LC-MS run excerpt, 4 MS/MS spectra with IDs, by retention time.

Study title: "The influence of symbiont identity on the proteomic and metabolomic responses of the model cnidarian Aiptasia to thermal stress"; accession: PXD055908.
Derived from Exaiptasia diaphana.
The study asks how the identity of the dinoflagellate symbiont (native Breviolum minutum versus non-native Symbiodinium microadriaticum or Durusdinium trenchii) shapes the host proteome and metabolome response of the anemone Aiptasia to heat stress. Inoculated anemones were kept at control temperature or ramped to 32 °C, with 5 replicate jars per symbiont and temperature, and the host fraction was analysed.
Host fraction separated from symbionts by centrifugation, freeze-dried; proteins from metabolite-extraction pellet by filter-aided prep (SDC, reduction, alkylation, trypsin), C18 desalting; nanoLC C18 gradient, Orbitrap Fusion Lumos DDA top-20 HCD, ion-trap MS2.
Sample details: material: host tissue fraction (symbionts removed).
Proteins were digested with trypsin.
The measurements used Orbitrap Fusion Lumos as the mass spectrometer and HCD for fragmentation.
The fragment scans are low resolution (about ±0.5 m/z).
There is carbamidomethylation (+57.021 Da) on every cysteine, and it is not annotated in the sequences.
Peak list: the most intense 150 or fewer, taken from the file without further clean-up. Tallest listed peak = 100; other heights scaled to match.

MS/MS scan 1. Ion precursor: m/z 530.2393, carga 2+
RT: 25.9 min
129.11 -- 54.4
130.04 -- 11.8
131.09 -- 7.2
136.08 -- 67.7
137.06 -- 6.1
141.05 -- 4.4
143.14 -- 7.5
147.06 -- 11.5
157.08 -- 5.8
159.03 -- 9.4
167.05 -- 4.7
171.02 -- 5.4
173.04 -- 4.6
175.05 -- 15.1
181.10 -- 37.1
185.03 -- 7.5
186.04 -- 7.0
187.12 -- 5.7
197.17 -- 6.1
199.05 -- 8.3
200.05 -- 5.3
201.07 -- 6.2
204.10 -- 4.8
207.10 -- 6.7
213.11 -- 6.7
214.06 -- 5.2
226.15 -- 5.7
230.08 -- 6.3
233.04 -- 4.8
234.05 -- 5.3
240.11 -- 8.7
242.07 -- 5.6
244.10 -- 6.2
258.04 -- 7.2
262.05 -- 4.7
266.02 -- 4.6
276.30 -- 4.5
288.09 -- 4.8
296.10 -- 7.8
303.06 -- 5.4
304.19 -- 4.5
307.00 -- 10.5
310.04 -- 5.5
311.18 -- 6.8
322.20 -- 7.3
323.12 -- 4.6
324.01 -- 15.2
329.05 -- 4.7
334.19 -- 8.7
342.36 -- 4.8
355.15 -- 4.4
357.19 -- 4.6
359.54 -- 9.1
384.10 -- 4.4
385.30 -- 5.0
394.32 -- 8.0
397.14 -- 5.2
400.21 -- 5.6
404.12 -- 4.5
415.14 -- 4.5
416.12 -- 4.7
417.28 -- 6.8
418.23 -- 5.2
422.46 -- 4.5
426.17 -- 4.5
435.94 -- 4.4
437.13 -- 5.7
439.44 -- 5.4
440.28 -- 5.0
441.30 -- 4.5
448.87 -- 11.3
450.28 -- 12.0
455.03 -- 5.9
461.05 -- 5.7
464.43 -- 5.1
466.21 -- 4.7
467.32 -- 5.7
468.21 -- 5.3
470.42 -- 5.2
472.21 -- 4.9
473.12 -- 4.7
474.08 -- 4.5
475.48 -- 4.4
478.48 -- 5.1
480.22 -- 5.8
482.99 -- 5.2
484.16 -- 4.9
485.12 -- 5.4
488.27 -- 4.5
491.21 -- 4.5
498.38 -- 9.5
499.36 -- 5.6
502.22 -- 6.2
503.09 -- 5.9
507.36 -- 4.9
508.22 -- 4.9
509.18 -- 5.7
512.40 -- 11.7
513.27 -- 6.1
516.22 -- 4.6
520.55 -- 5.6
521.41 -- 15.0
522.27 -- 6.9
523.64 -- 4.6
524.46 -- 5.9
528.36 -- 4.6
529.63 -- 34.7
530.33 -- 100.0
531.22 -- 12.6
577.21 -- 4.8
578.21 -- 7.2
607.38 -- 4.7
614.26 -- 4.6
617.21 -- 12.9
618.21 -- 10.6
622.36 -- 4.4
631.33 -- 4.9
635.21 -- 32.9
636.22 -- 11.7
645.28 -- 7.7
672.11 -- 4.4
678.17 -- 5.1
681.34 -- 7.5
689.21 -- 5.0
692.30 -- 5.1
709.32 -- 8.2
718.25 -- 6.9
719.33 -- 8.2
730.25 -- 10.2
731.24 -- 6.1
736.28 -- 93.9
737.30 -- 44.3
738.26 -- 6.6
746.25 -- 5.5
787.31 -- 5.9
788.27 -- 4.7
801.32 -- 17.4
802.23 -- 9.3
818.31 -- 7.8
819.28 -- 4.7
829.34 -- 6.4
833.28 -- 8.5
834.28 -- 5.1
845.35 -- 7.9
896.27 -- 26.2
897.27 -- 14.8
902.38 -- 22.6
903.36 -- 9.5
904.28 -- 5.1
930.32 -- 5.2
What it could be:
- YCTGQQFR | firm, 99%
Elemental formula: C45H66N14O14S | Monoisotopic mass: 1058.4604 Da | Share of listed intensity explained: 23% | Residues whose order the peaks leave open: none
Fragment assignments:
m/z 175.05: y1
m/z 322.20: y2
m/z 450.28: y3
m/z 578.21: y4
m/z 635.21: y5
m/z 736.28: y6
m/z 896.27: y7
m/z 448.87: y7++
m/z 324.01: b2
m/z 157.08: y1-H2O
m/z 718.25: y6-H2O
m/z 296.10: a2
m/z 521.41: precursor-H2O++
m/z 636.22: y5 isotope
m/z 737.30: y6 isotope
m/z 897.27: y7 isotope

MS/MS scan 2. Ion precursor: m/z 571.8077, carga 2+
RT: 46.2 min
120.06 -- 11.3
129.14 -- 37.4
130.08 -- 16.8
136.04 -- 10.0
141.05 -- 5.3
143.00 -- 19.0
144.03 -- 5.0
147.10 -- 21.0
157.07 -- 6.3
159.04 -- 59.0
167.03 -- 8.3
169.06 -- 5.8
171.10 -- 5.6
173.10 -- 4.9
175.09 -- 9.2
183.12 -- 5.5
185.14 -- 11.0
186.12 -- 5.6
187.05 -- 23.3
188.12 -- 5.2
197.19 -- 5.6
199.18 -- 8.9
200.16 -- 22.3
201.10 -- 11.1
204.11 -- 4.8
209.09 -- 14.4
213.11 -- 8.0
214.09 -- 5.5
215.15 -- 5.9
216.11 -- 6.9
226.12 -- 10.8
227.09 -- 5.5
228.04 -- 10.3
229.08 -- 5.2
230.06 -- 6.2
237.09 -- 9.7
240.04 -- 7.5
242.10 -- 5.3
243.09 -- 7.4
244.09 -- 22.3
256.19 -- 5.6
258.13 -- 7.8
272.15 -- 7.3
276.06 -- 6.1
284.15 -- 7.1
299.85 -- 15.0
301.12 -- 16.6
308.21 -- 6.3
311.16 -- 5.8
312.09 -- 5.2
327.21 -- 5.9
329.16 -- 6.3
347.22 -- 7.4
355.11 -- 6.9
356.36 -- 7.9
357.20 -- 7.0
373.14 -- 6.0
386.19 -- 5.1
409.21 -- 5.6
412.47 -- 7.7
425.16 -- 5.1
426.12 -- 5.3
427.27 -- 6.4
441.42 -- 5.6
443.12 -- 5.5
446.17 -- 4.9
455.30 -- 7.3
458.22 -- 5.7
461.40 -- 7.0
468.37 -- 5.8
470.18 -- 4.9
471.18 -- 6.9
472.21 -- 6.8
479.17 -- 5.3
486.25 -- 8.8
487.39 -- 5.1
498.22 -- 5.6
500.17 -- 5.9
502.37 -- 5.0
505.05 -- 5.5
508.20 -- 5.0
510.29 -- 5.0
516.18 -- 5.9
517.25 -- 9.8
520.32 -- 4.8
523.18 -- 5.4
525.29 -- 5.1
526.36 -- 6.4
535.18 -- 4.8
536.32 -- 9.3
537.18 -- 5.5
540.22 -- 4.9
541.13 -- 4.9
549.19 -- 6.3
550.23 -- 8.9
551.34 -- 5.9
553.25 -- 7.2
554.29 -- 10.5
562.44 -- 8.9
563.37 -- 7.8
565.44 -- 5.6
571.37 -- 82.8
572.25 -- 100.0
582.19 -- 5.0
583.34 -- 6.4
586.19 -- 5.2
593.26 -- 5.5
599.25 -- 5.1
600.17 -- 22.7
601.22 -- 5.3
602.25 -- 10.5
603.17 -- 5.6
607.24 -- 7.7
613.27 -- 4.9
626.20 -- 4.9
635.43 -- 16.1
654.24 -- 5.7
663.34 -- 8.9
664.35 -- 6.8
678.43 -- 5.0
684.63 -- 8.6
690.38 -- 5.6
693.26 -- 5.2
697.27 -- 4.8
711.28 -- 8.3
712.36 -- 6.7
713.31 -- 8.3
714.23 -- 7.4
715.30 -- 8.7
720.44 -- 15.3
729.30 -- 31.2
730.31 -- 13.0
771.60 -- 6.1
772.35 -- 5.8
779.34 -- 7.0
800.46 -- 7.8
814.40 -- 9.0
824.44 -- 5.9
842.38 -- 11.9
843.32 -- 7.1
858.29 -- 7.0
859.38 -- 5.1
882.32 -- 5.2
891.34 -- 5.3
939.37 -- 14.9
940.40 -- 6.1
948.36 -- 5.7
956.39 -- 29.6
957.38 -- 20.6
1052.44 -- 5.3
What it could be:
- SVNIEENLPK | firm, 99%
Elemental formula: C49H83N13O18 | Monoisotopic mass: 1141.5979 Da | Share of listed intensity explained: 23% | Residues whose order the peaks leave open: S1-V2
Fragment assignments:
m/z 147.10: y1
m/z 244.09: y2
m/z 357.20: y3
m/z 471.18: y4
m/z 600.17: y5
m/z 729.30: y6
m/z 842.38: y7
m/z 956.39: y8
m/z 187.05: b2
m/z 301.12: b3
m/z 226.12: y2-H2O
m/z 169.06: b2-H2O
m/z 654.24: b6-H2O
m/z 882.32: b8-NH3
m/z 159.04: a2
m/z 386.19: a4
m/z 601.22: y5 isotope
m/z 730.31: y6 isotope
m/z 843.32: y7 isotope
m/z 957.38: y8 isotope

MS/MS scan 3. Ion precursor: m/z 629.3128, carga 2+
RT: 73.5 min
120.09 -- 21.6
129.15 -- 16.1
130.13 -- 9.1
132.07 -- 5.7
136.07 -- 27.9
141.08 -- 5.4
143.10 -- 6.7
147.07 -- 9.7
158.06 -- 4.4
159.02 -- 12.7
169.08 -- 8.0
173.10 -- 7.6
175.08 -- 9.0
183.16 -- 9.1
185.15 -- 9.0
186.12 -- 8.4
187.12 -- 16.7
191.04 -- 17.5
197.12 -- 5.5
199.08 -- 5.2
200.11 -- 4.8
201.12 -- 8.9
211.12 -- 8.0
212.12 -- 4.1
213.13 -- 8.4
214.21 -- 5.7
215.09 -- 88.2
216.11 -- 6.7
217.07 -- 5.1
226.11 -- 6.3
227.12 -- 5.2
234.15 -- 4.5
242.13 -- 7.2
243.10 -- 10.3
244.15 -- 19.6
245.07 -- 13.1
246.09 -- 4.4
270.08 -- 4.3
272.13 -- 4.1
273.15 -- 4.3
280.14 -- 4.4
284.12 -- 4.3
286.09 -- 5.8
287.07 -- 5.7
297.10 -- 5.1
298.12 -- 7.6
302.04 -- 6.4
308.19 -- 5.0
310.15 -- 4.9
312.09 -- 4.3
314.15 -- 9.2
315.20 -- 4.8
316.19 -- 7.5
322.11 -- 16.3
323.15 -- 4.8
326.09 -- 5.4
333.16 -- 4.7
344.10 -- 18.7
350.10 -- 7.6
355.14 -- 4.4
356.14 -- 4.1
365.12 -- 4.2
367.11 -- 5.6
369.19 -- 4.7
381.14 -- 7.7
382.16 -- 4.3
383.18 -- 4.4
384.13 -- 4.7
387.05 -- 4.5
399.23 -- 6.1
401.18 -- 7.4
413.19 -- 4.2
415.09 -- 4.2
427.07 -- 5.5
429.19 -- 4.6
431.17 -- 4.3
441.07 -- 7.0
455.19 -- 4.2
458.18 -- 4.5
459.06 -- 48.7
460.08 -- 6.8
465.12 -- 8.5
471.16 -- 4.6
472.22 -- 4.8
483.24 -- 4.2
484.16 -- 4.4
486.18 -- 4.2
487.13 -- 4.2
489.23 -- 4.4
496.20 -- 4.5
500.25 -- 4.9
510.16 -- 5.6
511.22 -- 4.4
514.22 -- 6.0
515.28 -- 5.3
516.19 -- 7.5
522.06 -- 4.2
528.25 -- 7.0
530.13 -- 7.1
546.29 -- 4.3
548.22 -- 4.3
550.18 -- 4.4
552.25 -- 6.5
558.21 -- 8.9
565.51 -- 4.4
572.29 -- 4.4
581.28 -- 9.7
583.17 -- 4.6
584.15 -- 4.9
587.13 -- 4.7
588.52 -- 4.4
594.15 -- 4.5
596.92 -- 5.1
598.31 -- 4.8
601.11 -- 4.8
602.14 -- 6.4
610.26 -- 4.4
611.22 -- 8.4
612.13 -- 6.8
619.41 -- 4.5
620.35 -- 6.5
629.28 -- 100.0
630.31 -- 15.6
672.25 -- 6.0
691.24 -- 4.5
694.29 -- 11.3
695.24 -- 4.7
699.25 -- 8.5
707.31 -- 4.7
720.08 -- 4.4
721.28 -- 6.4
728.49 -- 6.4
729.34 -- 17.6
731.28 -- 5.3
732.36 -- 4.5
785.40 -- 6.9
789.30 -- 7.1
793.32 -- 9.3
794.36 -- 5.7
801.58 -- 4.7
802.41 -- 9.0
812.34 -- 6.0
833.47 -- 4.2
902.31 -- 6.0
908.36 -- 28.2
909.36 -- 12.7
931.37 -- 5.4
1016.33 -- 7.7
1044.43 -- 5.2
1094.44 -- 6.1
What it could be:
- YWDVLAEYAK | good, 90%
Elemental formula: C61H84N12O17 | Monoisotopic mass: 1256.6077 Da | Share of listed intensity explained: 12% | Residues whose order the peaks leave open: Y1-W2, Y8-A9
Fragment assignments:
m/z 147.07: y1
m/z 381.14: y3
m/z 510.16: y4
m/z 581.28: y5
m/z 694.29: y6
m/z 793.32: y7
m/z 908.36: y8
m/z 350.10: b2
m/z 465.12: b3
m/z 322.11: a2
m/z 159.02: imm W
m/z 695.24: y6 isotope
m/z 794.36: y7 isotope
m/z 909.36: y8 isotope

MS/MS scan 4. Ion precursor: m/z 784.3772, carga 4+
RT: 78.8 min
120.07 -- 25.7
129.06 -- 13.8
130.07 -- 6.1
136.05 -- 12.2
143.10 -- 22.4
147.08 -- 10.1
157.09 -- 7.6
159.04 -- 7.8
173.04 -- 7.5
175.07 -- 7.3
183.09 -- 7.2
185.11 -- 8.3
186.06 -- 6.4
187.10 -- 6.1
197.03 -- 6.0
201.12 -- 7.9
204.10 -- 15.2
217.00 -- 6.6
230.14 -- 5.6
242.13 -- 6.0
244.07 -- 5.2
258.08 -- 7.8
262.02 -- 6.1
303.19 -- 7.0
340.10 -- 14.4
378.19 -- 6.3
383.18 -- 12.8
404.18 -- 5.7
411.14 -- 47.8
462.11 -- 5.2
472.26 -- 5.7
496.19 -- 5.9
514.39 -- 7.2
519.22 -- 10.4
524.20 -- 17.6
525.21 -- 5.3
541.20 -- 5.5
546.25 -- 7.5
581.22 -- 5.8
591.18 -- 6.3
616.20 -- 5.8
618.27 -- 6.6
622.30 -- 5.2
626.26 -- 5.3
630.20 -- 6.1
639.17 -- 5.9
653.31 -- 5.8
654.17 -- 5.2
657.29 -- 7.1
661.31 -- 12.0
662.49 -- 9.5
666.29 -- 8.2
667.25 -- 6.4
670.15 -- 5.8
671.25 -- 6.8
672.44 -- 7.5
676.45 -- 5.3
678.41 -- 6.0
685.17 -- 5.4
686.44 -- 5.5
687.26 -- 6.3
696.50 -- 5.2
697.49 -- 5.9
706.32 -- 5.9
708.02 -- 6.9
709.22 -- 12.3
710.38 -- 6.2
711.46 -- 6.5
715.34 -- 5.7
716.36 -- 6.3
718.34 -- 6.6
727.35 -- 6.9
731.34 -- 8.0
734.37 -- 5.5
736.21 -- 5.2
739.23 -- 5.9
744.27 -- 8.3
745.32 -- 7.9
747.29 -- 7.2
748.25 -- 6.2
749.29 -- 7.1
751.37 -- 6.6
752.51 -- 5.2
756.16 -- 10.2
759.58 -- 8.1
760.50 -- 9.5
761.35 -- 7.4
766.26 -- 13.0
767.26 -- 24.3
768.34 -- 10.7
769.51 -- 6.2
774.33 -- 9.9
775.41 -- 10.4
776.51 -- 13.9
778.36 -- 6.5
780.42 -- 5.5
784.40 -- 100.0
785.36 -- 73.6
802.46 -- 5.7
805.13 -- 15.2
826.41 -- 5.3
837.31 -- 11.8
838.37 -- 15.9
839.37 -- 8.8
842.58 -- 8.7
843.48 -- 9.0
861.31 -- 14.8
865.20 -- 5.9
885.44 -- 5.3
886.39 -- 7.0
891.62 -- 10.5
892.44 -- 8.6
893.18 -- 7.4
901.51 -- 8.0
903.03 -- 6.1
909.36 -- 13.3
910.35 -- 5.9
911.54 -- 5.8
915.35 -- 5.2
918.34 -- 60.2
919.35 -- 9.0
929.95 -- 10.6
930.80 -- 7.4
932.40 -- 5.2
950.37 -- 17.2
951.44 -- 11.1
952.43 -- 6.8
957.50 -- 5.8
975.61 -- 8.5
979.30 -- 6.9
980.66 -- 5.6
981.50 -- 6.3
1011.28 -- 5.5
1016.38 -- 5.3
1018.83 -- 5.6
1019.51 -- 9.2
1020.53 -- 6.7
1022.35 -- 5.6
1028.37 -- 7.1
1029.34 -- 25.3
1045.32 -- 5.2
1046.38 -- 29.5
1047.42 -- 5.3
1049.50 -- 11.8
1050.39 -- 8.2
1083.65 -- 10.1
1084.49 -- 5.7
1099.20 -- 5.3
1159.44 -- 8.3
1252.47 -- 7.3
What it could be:
- EAFNM(ox)IDQNRDGFISKDDLAATFDSLGK | firm, 99%
Elemental formula: C135H208N36O48S | Monoisotopic mass: 3133.4662 Da | Share of listed intensity explained: 15% | Residues whose order the peaks leave open: E1-A2, F3-N4, M5-D7, Q8-R10, G12-I14, S15-K16, S25-L26
Fragment assignments:
m/z 147.08: y1
m/z 204.10: y2
m/z 404.18: y4
m/z 519.22: y5
m/z 666.29: y6
m/z 767.26: y7
m/z 838.37: y8
m/z 909.36: y9
m/z 1022.35: y10
m/z 1252.47: y12
m/z 734.37: y14++
m/z 893.18: y17++
m/z 950.37: y18++
m/z 201.12: b2
m/z 462.11: b4
m/z 837.31: b7
m/z 173.04: a2
m/z 120.07: imm F
m/z 768.34: y7 isotope
m/z 839.37: y8 isotope
m/z 910.35: y9 isotope